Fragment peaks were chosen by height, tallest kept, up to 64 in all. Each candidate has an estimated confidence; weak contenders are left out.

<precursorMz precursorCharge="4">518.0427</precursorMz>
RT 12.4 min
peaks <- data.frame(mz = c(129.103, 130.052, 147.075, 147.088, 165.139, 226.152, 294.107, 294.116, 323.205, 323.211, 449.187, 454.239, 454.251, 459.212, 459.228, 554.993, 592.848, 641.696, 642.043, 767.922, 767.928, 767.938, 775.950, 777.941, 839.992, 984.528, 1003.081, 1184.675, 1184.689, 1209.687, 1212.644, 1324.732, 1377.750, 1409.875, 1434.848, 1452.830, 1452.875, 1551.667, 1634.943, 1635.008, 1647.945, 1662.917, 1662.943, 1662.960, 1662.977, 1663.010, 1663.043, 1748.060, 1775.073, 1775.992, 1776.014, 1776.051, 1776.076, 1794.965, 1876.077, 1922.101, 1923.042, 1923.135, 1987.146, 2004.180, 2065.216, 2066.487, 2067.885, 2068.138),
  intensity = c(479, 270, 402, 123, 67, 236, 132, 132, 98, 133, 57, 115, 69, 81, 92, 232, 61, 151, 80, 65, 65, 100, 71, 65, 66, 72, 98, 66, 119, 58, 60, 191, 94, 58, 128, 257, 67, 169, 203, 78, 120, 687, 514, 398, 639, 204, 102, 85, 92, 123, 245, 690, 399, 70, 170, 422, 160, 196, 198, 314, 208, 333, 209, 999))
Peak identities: 147.075 y1, 294.116 y2, 226.152 b2, 323.205 b3, 1452.830 b13, 1662.960 b15, 554.993 b15³⁺, 1776.051 b16, 1923.042 b17, 641.696 b17³⁺, 130.052 y1-NH3, 1434.848 b13-H2O, 1634.943 a15, 1748.060 a16, 323.211 int(PPK)
Peptide candidates:
1. KPPKPVSKMRMATPLLM(+15.99)Q (85%)
Molecular formula: C91H161N25O23S3
Calculated mass: 2068.1359 Da
Bonds covered: 6 of 17
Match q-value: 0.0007
Protein's organism: Homo sapiens
Order taken from the database: K1-P2, K4-T13, P14-L15

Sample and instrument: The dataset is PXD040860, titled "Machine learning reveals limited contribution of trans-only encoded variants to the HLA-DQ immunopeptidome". The sample originates from Homo sapiens. Conditions of this sample: run type: fraction series; strain: IHW09075; material: HLA-homozygous B lymphoblastoid cells; medium: RPMI with 15% fetal bovine serum and sodium pyruvate; extract: HLA-DQ-bound peptides (SPVL3 antibody affinity eluate); fraction: RP-HPLC fraction 21. Digestion: none; peptides measured without protease treatment. The instrument was TripleTOF 5600.